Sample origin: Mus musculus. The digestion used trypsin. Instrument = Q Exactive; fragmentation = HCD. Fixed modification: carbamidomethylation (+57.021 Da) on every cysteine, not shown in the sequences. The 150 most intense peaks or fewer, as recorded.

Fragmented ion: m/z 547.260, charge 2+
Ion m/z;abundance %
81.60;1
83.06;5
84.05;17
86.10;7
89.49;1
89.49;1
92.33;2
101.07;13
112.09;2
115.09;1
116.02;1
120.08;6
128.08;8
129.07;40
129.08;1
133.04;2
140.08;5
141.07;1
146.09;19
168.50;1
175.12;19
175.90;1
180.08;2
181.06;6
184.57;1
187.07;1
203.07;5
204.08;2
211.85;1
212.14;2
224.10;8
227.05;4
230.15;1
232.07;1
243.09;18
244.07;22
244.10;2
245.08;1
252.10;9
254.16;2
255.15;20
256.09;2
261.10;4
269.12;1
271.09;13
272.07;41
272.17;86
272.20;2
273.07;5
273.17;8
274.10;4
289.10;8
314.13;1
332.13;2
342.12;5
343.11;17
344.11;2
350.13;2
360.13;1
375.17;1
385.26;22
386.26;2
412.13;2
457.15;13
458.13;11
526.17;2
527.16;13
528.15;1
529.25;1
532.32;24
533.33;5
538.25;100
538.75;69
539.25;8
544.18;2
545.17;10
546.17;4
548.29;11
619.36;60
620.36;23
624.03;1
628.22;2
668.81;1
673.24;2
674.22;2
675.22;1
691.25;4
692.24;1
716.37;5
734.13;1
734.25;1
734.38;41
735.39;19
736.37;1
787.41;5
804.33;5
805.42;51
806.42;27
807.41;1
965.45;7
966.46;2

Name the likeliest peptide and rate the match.
QCADSFIPR
Est. probability: 0.99

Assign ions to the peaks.
175.12: y1+, 272.17: y2+, 385.26: y3+, 532.32: y4+, 619.36: y5+, 734.38: y6+, 805.42: y7+, 965.45: y8+, 289.10: b2+, 360.13: b3+, 254.16: y2-H2O+, 255.15: y2-NH3+, 716.37: y6-H2O+, 787.41: y7-H2O+, 271.09: b2-H2O+, 272.07: b2-NH3+, 342.12: b3-H2O+, 343.11: b3-NH3+, 457.15: b4-H2O+, 458.13: b4-NH3+, 544.18: b5-H2O+, 545.17: b5-NH3+, 691.25: b6-H2O+, 804.33: b7-H2O+, 101.07: a1+, 261.10: a2+, 538.25: precursor-H2O++, 187.07: internal AD, 203.07: internal DS, 204.08: internal CA-CO, 232.07: internal CA, 256.09: internal ADS-H2O, 274.10: internal ADS, 332.13: internal DSF-H2O, 350.13: internal DSF, 84.05: imm Q-NH3, 86.10: imm L/I, 112.09: imm R-NH3, 120.08: imm F, 133.04: imm C(cam), 273.07: b2-NH3+ iso1, 273.17: y2+ iso1, 344.11: b3-NH3+ iso1, 386.26: y3+ iso1, 533.33: y4+ iso1, 538.75: precursor-H2O++ iso1, 539.25: precursor-H2O++ iso2, 546.17: b5-NH3+ iso1, 620.36: y5+ iso1, 735.39: y6+ iso1, 806.42: y7+ iso1

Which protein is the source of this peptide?
IgE-binding protein (Iap, P03975), residues 200 to 208 (other genes whose proteins hold it: 3).

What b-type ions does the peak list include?
b2 and b3.

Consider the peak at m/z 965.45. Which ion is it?
m/z 965.45 is identified as y8+, representing the last 8 residues (CADSFIPR), charge 1+.